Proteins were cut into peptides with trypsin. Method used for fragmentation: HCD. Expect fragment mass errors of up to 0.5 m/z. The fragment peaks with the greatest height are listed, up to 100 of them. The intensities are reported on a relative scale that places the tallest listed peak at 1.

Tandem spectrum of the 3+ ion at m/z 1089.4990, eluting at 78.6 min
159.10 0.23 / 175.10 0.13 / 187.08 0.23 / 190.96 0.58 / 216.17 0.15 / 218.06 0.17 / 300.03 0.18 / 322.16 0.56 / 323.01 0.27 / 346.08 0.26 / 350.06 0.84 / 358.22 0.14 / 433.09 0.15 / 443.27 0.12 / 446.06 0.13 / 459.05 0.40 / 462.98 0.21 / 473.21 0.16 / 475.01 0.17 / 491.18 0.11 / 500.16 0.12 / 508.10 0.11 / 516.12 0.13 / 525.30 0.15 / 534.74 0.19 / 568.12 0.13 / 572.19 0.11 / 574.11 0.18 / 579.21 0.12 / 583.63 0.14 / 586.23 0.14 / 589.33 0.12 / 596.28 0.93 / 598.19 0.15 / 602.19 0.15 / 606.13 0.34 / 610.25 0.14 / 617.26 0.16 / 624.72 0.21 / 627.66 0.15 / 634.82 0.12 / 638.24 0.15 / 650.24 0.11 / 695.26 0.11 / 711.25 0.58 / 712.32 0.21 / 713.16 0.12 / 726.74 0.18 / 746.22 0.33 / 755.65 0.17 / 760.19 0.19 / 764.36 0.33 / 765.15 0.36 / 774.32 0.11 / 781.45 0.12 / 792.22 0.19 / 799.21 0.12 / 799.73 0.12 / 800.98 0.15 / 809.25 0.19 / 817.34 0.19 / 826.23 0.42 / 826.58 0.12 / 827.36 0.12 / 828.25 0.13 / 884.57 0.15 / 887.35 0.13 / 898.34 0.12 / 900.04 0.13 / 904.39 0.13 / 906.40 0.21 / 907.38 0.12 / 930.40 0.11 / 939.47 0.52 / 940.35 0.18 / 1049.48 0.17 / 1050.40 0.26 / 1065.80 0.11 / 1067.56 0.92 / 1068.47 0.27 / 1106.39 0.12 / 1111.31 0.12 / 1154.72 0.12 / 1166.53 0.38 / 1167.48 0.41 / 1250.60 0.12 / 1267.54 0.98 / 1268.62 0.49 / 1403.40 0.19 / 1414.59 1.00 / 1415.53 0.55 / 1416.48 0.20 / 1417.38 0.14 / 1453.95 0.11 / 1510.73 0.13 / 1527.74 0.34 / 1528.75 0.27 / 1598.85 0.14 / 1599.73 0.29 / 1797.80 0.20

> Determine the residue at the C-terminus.
Arginine, R.

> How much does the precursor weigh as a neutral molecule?
3265.475 Da = 3 × (m/z − 1.00728).

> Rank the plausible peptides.
YWLGNEC(+57.02)SQDESGAAAIFTVQLDDHLNGR, 98%

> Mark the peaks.
imm. W 159.10, y1 175.10, a2 322.16, y3 346.08, b2 350.06, y4 459.05, y5-NH3 579.21, y5 596.28, y6 711.25, y6 M+1 712.32, b6-NH3 746.22, y13++ 764.36, b14++ 799.21, y7-NH3 809.25, y7 826.23, y8 939.47, y8 M+1 940.35, y9-H2O 1049.48, y9-NH3 1050.40, y9 1067.56, y9 M+1 1068.47, y10 1166.53, y11 1267.54, y11 M+1 1268.62, y12 1414.59, y12 M+1 1415.53, y13-NH3 1510.73, y13 1527.74, y13 M+1 1528.75, y14 1598.85, y17 1797.80